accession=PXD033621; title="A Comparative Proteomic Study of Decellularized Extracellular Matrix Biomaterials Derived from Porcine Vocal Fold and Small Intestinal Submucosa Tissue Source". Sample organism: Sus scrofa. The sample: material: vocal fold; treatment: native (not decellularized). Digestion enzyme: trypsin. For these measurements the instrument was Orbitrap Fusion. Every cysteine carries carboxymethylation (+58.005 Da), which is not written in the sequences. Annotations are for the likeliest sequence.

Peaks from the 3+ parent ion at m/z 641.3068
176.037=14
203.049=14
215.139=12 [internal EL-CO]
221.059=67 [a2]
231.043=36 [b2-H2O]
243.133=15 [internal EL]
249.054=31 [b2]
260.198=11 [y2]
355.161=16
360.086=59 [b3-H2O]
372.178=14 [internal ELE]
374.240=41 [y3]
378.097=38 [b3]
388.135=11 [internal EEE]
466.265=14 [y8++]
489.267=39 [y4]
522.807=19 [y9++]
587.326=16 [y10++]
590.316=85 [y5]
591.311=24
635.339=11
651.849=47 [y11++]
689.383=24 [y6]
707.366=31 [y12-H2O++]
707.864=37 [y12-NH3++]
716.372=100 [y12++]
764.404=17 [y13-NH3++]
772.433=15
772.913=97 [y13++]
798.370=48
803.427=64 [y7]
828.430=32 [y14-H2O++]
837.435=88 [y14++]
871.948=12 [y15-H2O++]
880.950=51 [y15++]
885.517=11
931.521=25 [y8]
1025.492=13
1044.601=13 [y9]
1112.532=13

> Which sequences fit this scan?
1. CSELEEELKNVTN(+0.98)NLK [very likely]
2. CSELEEELKNVTNN(+0.98)LK [long shot]

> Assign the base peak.
m/z 716.372 is assigned as y12++, that is, the last 12 residues (EEELKNVTNNLK), charge 2+.

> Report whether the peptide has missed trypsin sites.
missed=1; after K9.

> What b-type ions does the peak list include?
b2 and b3.